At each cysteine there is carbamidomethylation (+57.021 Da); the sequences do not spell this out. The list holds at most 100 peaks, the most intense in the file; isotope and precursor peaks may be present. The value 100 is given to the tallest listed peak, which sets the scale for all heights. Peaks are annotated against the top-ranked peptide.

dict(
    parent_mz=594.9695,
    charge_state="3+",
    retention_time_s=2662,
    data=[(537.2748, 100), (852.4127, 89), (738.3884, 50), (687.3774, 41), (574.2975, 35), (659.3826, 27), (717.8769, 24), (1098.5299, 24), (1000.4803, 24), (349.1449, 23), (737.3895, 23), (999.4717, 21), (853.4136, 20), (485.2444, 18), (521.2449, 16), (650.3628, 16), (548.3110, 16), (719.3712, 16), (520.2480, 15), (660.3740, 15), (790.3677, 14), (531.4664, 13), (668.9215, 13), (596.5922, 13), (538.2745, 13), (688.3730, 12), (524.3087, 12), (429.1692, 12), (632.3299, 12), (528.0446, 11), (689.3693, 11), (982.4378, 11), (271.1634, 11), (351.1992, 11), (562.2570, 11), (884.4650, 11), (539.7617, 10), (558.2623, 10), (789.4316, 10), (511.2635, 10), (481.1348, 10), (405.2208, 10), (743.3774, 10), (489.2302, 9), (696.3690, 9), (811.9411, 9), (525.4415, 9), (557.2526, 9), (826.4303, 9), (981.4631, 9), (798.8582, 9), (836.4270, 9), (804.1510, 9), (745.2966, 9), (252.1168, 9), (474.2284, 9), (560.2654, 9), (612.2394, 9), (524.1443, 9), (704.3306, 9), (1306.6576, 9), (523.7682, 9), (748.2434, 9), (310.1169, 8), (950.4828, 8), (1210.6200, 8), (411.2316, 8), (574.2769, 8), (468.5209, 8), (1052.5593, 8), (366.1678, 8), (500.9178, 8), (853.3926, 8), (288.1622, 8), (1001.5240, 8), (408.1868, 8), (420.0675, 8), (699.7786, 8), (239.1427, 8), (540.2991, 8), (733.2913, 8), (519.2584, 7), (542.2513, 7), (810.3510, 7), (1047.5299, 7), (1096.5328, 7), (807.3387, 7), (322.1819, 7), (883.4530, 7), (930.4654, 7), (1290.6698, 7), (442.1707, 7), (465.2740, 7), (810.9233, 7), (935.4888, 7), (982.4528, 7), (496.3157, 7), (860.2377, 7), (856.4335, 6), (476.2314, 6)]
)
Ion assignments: 322.1819 (y2), 537.2748 (y4), 650.3628 (y5), 737.3895 (y6), 852.4127 (y7), 999.4717 (y8), 1096.5328 (y9), 1306.6576 (y11), 717.8769 (y12^2), 349.1449 (b3), 574.2975 (b5), 687.3774 (b6), 523.7682 (b9^2), 405.2208 (y3-H2O), 519.2584 (y4-H2O), 520.2480 (y4-NH3), 719.3712 (y6-H2O), 981.4631 (y8-H2O), 982.4528 (y8-NH3), 539.7617 (y9-H2O^2), 659.3826 (a6), 411.2316 (internal-GQKP), 560.2654 (internal-PFDSL), 538.2745 (y4 M+1), 853.4136 (y7 M+1), 1000.4803 (y8 M+1)
Leading candidate: YGQKPLPFDSLNTFR
Reliability: 99%
Modifications: none | Chemical formula: C83H123N21O23 | Calculated monoisotopic mass: 1781.9101 Da | Intensity explained: 44% | Bond coverage: 10 of 14 | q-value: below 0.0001 | Precursor neutral mass: 1781.887 Da | Order not fixed by the main ion series: Y1-Q3, N12-T13, F14-R15

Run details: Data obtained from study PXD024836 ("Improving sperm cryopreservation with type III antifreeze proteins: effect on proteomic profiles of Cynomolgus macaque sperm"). The sample: organism: Macaca fascicularis; material: sperm. Digested with trypsin. Spectra were acquired on timsTOF Pro.